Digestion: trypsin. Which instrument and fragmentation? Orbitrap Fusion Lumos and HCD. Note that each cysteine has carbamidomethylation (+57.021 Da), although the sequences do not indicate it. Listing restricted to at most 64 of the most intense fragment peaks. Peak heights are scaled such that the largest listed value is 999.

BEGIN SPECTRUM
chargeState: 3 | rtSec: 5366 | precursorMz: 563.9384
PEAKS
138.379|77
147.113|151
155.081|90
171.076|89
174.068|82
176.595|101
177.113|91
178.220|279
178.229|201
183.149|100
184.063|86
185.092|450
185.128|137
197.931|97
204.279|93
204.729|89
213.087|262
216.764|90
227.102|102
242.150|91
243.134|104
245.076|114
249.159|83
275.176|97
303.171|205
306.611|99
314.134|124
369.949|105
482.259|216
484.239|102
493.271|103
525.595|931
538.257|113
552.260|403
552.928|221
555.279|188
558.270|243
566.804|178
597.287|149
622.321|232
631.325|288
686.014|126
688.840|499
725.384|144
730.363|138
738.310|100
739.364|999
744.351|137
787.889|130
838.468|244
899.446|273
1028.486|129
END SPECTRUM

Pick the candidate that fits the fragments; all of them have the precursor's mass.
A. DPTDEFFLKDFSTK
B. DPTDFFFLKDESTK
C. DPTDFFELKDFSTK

Option A. b and y ions that find a matching peak: 13 for A, 7 for B and 11 for C.

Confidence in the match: 99%
Peak annotations: y1 = 147.113; y4 = 482.259; y5 = 597.287; y6 = 725.384; y7 = 838.468; y8(2+) = 493.271; y9(2+) = 566.804; y10(2+) = 631.325; y11(2+) = 688.840; y12(2+) = 739.364; y13(2+) = 787.889; y13(3+) = 525.595; b2 = 213.087; b3 = 314.134; y10-H2O(2+) = 622.321; y12-H2O(2+) = 730.363; b9-H2O(2+) = 538.257; a2 = 185.092; int(DE) = 245.076